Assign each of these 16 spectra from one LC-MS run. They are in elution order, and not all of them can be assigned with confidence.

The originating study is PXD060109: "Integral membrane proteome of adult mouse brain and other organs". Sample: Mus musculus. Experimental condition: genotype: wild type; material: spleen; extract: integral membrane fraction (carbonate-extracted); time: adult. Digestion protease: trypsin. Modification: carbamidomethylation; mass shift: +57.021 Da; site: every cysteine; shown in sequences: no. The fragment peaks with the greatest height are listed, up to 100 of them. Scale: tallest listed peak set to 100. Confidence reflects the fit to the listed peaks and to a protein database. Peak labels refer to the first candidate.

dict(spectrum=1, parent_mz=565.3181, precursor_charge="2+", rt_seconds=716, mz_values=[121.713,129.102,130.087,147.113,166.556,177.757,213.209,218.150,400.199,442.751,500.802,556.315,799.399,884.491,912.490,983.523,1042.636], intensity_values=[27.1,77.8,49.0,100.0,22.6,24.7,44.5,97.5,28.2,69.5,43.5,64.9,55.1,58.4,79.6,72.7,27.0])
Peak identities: -
First choice: not identified
Precursor neutral mass: 1128.622 Da

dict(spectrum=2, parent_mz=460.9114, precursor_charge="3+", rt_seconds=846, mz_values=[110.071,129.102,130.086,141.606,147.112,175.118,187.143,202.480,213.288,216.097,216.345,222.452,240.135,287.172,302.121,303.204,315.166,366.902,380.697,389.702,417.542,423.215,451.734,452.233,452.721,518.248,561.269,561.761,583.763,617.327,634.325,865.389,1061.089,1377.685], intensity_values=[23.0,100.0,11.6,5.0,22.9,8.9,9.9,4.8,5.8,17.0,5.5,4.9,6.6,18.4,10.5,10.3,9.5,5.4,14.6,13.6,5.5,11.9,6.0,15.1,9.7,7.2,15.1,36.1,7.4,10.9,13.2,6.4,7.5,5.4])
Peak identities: -
First choice: no peptide assigned
Precursor neutral mass: 1379.712 Da

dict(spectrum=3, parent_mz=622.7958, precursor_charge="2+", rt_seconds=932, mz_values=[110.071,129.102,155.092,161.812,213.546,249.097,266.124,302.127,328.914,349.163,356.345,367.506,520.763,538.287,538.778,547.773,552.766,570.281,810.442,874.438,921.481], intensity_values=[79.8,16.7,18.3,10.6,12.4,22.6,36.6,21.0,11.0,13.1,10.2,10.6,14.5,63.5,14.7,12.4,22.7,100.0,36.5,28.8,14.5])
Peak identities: -
First choice: none found
Precursor neutral mass: 1243.577 Da

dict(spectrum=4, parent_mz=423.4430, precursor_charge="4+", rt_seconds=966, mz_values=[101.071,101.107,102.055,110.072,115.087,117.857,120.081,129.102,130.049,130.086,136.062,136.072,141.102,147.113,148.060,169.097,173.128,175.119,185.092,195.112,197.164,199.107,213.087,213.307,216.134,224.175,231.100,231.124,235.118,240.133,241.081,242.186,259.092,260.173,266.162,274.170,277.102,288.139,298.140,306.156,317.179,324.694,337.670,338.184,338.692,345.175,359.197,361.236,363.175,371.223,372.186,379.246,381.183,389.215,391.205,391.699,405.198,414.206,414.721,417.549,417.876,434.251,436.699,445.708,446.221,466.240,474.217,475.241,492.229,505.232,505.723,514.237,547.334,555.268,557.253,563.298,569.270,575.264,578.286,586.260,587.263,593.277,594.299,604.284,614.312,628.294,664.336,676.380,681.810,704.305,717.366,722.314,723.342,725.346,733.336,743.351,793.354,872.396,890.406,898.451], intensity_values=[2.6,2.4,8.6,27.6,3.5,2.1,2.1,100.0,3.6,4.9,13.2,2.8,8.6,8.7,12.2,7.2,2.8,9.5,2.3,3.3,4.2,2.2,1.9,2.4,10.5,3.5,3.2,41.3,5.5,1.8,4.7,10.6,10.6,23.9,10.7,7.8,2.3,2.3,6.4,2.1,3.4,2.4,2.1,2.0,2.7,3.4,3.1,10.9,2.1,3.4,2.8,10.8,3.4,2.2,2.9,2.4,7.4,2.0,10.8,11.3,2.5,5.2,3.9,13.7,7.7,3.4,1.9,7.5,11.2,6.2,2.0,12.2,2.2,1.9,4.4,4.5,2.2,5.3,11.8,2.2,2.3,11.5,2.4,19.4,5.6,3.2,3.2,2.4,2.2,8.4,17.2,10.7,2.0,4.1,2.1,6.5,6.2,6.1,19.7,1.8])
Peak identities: 147.113 y1 +K | 231.100 b2 +TE | 628.294 b6 | 725.346 b7 +P | 391.699 b8²⁺ +G | 129.102 y1-H2O | 130.086 y1-NH3 | 722.314 y14-NH3²⁺ | 213.087 b2-H2O | 466.240 b4-H2O | 101.107 K immonium | 102.055 E immonium
First choice: TERPSGPGGEMGVCEK
Confidence in the match: 0.25
Precursor neutral mass: 1689.743 Da
Likely also present: LKHPAETSKEE [z=3] - 148.060 y1 | 242.186 b2 | 277.102 y2 | 379.246 b3 | 405.198 y3 | 492.229 y4 | 547.334 b5 | 593.277 y5 | 676.380 b6 | 793.354 y7 | 890.406 y8

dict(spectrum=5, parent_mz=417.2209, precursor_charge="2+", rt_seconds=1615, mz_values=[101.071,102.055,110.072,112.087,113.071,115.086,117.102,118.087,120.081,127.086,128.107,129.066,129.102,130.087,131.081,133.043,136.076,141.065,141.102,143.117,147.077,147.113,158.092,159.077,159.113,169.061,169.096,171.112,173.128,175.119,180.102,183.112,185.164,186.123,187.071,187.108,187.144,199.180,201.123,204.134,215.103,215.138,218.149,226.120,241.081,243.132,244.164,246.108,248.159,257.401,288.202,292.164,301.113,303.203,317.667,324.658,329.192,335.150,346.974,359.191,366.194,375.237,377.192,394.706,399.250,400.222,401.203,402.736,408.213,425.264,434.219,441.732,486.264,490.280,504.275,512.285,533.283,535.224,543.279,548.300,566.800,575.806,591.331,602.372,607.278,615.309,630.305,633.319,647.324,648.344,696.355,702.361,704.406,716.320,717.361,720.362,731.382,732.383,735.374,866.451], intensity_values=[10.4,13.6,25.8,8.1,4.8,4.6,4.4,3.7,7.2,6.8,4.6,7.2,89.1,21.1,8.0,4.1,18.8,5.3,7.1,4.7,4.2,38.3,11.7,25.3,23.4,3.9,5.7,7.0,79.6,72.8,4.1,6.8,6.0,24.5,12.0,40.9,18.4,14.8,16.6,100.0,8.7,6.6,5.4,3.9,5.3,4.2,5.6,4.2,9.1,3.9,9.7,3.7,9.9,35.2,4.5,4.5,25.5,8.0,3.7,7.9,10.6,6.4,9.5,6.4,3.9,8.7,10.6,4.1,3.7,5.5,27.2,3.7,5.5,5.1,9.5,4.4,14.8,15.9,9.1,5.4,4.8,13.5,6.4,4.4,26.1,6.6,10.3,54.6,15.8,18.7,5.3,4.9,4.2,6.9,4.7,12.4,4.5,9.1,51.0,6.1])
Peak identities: -
First choice: not identified
Precursor neutral mass: 832.427 Da

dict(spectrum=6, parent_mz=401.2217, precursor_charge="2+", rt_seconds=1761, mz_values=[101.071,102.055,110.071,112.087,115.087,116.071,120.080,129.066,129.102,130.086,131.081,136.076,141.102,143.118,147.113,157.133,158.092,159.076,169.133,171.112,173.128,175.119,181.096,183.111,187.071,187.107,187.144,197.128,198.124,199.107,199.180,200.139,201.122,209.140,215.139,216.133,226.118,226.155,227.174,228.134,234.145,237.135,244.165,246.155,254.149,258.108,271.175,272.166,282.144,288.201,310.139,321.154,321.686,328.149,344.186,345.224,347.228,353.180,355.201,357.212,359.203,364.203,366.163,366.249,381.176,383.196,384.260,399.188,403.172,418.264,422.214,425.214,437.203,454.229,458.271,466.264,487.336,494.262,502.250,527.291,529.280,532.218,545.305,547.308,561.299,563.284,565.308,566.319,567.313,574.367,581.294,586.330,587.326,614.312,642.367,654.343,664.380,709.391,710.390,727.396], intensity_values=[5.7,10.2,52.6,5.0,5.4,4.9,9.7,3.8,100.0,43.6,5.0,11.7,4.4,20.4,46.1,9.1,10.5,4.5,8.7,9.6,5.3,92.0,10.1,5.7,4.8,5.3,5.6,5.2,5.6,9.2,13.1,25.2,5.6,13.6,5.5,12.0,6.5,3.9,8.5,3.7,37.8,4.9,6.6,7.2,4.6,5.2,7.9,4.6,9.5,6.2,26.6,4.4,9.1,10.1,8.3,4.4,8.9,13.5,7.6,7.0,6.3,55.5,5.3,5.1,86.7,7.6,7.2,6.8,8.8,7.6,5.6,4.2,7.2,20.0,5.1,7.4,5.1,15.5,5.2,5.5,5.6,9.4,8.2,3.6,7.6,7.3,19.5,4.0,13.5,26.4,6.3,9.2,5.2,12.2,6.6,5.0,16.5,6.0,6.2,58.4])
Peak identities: -
First choice: unassigned
Precursor neutral mass: 800.429 Da

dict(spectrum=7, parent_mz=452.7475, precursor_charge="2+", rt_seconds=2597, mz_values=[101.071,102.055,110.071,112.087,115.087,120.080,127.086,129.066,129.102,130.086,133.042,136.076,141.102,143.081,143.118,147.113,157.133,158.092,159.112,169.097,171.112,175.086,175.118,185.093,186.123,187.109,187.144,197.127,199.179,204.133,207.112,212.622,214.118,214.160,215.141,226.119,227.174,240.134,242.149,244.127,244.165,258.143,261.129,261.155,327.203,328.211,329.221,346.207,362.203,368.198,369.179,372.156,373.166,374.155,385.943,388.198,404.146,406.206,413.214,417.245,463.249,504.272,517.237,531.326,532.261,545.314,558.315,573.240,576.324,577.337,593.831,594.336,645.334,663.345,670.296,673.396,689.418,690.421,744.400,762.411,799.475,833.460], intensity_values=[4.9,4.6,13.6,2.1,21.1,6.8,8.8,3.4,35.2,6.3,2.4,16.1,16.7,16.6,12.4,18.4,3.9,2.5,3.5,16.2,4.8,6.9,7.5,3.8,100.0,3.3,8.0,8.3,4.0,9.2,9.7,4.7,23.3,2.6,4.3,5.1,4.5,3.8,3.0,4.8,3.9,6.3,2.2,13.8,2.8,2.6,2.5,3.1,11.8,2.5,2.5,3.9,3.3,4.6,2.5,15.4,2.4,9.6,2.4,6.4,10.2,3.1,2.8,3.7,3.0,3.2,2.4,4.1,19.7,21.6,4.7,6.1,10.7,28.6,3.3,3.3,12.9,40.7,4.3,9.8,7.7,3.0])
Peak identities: -
First choice: unknown
Precursor neutral mass: 903.480 Da

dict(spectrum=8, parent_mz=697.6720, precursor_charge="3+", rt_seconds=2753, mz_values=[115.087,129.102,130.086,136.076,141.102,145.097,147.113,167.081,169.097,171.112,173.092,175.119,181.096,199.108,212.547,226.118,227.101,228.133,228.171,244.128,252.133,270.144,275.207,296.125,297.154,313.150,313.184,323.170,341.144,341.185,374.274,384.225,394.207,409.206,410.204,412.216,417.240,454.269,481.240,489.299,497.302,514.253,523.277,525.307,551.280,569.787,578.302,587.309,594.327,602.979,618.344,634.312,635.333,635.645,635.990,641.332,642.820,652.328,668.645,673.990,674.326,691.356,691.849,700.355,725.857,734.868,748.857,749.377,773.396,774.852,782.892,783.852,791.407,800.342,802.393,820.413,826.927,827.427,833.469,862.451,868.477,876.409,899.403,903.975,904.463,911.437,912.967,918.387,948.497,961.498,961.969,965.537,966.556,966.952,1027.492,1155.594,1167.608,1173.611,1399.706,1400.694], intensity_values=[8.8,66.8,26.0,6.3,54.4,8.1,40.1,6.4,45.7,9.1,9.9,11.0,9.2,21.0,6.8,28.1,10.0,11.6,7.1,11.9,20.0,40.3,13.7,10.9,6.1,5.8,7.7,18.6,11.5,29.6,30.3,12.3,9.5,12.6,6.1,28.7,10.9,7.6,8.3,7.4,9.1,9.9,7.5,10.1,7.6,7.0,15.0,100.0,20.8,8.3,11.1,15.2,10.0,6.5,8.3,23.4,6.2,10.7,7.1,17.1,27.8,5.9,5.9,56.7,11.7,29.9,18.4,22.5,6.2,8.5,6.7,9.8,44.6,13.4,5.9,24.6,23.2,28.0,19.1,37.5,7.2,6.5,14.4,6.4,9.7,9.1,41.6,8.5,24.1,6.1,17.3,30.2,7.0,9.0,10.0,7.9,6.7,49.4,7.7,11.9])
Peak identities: -
First choice: not identified
Precursor neutral mass: 2089.994 Da

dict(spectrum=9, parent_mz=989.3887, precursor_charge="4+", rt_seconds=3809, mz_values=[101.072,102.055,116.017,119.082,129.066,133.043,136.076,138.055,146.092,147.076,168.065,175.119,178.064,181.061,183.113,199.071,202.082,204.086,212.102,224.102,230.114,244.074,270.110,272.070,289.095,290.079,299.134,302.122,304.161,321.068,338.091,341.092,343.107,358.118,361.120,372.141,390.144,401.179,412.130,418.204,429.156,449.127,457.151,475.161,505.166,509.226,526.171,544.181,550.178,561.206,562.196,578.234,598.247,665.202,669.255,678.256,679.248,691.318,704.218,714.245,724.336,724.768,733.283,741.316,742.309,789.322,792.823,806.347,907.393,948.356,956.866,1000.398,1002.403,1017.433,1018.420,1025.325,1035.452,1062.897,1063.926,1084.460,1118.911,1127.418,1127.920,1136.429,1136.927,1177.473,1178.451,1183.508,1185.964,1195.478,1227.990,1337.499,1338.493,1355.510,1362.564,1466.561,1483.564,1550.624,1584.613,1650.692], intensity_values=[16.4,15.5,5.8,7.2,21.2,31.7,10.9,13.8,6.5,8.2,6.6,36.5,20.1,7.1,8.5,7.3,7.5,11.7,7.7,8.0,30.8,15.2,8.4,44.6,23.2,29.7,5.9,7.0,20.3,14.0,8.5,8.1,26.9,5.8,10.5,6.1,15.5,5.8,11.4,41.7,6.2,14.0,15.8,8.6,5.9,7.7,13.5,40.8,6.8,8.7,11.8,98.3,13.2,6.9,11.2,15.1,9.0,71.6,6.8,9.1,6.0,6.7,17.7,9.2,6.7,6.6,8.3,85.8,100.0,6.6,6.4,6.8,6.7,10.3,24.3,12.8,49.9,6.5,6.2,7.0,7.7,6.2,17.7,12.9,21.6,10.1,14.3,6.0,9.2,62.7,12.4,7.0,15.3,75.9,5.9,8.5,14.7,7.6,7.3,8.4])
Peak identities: 175.119 y1 +R | 304.161 y2 +E | 418.204 y3 +N | 578.234 y4 +C | 691.318 y5 +L | 806.347 y6 +D | 907.393 y7 +T | 1035.452 y8 +Q | 1195.478 y9 +C | 598.247 y9²⁺ | 1355.510 y10 +C | 678.256 y10²⁺ | 1483.564 y11 +Q | 1584.613 y12 +T | 290.079 b2 +EC | 361.120 b3 +A | 475.161 b4 +N | 562.196 b5 +S | 1025.325 b9 | 1136.429 b21²⁺ | 1185.964 b22²⁺ +V | 401.179 y3-NH3 | 561.206 y4-NH3 | 789.322 y6-NH3 | 1017.433 y8-H2O | 1018.420 y8-NH3 | 509.226 y8-H2O²⁺ | 1177.473 y9-H2O | 1178.451 y9-NH3 | 1337.499 y10-H2O | 1338.493 y10-NH3 | 669.255 y10-H2O²⁺ | 1466.561 y11-NH3 | 733.283 y11-H2O²⁺ | 272.070 b2-H2O | 343.107 b3-H2O | 457.151 b4-H2O | 544.181 b5-H2O | 704.218 b6-H2O | 1062.897 b20-H2O²⁺ | 1127.418 b21-H2O²⁺ | 1127.920 b21-NH3²⁺ | 102.055 a1 | 202.082 internal NS | 212.102 internal TQ-H2O | 230.114 internal TQ | 289.095 internal QC | 321.068 internal CC | 390.144 internal TQC | 449.127 internal QCC | 550.178 internal TQCC | 101.072 Q immonium | 133.043 C(cam) immonium | 136.076 Y immonium | 1136.927 b21²⁺ isotope
First choice: ECANSCTSDYSQQGHVSSGSEVTQCCQTDLCNER
Confidence in the match: 0.99
Cleavages seen: 18 of 33
Precursor neutral mass: 3953.526 Da

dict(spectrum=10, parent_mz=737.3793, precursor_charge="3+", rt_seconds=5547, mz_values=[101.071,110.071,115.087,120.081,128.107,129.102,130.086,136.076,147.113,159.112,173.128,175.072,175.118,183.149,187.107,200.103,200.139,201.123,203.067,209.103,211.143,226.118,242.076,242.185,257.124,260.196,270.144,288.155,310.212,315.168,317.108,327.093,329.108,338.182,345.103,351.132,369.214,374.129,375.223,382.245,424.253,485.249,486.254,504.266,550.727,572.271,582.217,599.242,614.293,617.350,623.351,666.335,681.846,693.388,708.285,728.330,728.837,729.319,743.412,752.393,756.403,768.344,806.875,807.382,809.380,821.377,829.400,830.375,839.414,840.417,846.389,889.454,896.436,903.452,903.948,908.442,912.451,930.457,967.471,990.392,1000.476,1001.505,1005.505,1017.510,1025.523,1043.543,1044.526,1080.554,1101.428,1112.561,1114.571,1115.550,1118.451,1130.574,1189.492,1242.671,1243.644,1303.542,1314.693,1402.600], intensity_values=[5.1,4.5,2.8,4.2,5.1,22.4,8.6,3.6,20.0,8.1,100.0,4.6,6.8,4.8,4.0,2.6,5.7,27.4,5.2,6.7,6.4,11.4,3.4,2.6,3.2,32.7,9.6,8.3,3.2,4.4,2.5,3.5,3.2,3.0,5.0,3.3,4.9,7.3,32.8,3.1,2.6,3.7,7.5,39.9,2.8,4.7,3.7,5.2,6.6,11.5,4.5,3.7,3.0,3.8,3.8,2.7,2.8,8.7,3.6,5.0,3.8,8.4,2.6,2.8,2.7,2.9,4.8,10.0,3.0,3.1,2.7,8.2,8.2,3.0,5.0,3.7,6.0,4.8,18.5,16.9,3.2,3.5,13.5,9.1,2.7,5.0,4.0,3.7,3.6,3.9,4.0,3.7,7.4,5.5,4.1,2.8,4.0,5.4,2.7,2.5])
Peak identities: -
First choice: not identified
Precursor neutral mass: 2209.116 Da

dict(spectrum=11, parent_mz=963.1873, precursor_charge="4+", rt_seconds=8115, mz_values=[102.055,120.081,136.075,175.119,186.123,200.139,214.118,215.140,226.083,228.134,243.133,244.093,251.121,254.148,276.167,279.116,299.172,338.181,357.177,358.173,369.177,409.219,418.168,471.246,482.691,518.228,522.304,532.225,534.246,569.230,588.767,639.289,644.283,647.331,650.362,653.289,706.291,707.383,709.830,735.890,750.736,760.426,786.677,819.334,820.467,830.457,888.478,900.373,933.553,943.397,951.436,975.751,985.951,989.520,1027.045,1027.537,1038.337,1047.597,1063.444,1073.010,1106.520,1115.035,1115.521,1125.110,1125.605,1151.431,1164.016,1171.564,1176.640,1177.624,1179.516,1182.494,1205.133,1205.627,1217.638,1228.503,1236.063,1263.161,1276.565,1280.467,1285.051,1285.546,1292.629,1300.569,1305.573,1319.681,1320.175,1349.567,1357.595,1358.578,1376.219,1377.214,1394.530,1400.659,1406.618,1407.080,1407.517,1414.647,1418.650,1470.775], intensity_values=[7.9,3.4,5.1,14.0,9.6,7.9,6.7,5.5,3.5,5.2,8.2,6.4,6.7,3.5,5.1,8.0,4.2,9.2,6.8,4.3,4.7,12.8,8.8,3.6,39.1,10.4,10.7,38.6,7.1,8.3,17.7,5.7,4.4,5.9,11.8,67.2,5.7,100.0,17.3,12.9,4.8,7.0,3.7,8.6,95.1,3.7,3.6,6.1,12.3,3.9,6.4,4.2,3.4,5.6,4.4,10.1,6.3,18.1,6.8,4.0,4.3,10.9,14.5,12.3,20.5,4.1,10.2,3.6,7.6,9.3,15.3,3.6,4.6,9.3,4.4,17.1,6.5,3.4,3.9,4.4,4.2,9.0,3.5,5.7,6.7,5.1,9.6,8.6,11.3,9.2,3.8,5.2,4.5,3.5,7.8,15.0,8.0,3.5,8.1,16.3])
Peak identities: -
First choice: no peptide assigned
Precursor neutral mass: 3848.720 Da

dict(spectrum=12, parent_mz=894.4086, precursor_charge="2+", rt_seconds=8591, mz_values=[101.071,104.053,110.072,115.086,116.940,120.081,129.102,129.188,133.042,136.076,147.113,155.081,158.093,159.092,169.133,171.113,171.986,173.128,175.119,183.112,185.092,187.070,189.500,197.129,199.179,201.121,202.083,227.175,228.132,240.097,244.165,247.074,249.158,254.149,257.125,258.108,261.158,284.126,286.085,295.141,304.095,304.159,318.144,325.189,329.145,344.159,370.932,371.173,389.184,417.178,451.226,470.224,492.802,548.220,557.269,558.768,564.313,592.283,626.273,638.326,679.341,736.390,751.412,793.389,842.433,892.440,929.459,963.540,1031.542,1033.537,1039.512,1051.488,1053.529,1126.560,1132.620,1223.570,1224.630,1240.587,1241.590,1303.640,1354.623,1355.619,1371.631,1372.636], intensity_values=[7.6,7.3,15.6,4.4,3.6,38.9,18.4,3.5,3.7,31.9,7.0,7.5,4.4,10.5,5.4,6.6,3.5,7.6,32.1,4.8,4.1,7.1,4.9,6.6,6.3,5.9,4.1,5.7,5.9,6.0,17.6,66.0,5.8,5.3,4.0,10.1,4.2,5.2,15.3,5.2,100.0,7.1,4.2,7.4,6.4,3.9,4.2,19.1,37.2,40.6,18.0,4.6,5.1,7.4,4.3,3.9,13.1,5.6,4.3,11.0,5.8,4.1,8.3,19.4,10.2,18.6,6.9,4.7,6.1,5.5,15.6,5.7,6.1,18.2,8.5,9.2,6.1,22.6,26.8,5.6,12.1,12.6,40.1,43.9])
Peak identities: -
First choice: no peptide assigned
Precursor neutral mass: 1786.803 Da

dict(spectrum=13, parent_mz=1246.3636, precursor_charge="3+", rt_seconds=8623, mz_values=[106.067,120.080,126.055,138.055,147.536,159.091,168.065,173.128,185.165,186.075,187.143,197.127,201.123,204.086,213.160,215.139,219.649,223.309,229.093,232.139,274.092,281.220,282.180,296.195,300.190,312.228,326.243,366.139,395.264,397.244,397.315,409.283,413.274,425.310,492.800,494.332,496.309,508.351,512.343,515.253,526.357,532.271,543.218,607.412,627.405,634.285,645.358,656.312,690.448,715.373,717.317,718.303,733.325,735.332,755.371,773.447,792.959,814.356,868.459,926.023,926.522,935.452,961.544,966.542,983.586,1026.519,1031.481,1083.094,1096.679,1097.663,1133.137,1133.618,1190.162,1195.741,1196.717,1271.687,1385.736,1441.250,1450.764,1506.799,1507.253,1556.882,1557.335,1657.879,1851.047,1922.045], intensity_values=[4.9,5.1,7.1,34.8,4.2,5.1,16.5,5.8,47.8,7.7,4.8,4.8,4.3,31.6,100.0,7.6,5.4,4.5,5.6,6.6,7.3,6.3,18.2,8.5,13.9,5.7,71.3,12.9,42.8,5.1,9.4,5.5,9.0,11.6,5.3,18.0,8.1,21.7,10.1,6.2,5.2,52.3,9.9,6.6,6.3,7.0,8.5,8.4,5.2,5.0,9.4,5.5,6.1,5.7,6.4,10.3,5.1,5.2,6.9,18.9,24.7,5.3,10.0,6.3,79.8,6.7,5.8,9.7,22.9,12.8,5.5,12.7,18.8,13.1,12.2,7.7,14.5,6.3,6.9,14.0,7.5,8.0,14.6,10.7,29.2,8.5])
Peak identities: 532.271 y5 | 645.358 y6 +L | 773.447 y7 +K | 983.586 y9 +PI | 1096.679 y10 +L | 1195.741 y11 +V | 1851.047 y17 | 926.023 y17²⁺ | 961.544 y18²⁺ +A | 1133.137 y21²⁺ +TLE | 213.160 b2 +LV | 326.243 b3 +L | 425.310 b4 +V | 512.343 b5 +S | 515.253 y5-NH3 | 1441.250 y26-NH3²⁺ | 494.332 b5-H2O | 607.412 b6-H2O | 185.165 a2 | 397.315 a4 | 173.128 internal SI-CO | 187.143 internal IT-CO | 197.127 internal IT-H2O | 201.123 internal SI | 215.139 internal IT | 229.093 internal NN | 282.180 internal LVS-H2O | 300.190 internal LVS | 312.228 internal VLV | 413.274 internal LVSI | 926.522 y17²⁺ isotope
First choice: LVLVSITLENNYLTLEAPGMEQIVLPIKLPSSNK
Confidence in the match: 0.90
Cleavages seen: 13 of 33
Precursor neutral mass: 3736.069 Da

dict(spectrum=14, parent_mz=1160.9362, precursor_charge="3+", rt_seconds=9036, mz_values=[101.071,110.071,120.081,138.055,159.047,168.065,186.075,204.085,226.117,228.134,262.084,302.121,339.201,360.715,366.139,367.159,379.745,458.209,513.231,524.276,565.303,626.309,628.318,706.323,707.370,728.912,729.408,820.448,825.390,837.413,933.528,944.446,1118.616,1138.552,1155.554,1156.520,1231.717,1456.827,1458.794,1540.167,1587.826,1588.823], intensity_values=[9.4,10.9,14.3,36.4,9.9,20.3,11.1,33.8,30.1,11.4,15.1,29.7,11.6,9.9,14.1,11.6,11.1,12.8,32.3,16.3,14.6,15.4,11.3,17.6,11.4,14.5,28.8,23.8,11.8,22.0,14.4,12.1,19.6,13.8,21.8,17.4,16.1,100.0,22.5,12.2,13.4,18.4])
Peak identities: 565.303 y5 | 707.370 y7 +AA | 820.448 y8 +I | 933.528 y9 +I | 1118.616 y11 +NA | 1231.717 y12 +L | 1456.827 y14 +PQ | 728.912 y14²⁺ | 262.084 b2 +M(ox)N | 837.413 b7 | 1155.554 b10 +GNF | 458.209 b4-H2O | 706.323 b6-H2O | 339.201 internal PQL | 513.231 internal PDTAQ | 626.309 internal PDTAQL | 101.071 Q immonium | 120.081 F immonium
First choice: M(ox)NTLTFLGNFPDTAQLLMPQLNAIIAASMSIK
Confidence in the match: 0.90
Cleavages seen: 10 of 31
Precursor neutral mass: 3479.787 Da

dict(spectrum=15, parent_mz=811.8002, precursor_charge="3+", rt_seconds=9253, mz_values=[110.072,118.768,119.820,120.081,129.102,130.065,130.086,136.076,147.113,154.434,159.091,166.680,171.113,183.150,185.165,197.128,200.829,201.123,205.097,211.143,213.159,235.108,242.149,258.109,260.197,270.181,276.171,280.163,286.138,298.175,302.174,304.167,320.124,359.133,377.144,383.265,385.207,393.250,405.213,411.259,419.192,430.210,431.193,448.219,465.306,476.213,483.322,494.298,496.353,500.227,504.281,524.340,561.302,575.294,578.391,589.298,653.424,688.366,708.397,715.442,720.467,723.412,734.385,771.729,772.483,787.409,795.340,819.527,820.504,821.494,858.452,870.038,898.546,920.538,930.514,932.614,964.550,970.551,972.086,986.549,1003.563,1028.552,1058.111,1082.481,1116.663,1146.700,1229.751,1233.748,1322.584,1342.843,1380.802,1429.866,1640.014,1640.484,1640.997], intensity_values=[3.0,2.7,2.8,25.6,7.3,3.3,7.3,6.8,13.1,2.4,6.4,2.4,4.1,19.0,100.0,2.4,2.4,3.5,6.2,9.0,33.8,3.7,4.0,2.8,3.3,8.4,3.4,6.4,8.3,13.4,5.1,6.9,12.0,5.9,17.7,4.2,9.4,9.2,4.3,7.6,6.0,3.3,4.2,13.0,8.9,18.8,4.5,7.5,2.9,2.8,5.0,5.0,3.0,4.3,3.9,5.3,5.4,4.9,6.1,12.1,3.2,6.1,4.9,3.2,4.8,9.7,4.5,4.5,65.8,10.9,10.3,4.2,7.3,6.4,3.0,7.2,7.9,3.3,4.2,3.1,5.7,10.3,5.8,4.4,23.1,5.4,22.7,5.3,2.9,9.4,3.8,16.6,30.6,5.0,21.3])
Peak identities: -
First choice: no reliable match
Precursor neutral mass: 2432.379 Da

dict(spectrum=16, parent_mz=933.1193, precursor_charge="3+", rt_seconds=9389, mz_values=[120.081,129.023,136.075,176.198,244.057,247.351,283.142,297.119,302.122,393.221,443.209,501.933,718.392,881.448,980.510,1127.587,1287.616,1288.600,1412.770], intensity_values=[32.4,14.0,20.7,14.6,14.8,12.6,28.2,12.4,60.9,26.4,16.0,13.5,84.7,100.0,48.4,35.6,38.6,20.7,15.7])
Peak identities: -
First choice: not identified
Precursor neutral mass: 2796.336 Da